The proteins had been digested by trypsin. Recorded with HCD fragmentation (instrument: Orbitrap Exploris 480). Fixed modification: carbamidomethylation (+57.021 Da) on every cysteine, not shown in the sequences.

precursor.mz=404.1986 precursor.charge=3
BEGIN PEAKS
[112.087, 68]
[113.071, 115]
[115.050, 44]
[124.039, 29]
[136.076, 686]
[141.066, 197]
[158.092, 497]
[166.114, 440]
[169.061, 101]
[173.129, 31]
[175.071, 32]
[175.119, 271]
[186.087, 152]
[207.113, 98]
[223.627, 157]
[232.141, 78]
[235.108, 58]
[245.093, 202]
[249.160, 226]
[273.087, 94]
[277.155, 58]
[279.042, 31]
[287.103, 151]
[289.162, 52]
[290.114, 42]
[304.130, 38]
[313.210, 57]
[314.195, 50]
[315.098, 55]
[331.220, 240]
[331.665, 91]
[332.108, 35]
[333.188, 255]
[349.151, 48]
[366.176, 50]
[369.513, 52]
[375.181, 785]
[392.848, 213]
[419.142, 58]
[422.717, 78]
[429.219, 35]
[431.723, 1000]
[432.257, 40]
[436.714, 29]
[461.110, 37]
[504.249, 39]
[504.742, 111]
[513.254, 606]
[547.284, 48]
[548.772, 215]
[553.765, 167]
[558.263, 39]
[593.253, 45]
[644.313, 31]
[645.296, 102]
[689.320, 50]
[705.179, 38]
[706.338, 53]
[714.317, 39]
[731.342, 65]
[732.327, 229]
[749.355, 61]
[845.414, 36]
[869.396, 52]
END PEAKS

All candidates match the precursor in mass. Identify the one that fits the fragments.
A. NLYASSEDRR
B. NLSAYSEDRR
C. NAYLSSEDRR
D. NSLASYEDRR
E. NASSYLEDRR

C: NAYLSSEDRR. Matched b and y ions: 8 for A, 6 for B, 12 for C, 5 for D and 7 for E.

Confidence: confident, 99%
Assigned peaks:
175.119 → y1+
331.220 → y2+
166.114 → y2++
223.627 → y3++
331.665 → y5++
749.355 → y6+
375.181 → y6++
431.723 → y7++
513.254 → y8++
548.772 → y9++
186.087 → b2+
349.151 → b3+
313.210 → y2-H2O+
314.195 → y2-NH3+
429.219 → y3-NH3+
558.263 → y4-NH3+
644.313 → y5-H2O+
645.296 → y5-NH3+
731.342 → y6-H2O+
732.327 → y6-NH3+
366.176 → y6-H2O++
845.414 → y7-NH3+
422.717 → y7-H2O++
504.249 → y8-H2O++
504.742 → y8-NH3++
169.061 → b2-NH3+
158.092 → a2+
175.071 → int SS
207.113 → int AY-CO
235.108 → int AY
249.160 → int YL-CO
277.155 → int YL
332.108 → int SED
419.142 → int SSED
112.087 → R-NH3 immonium
136.076 → Y immonium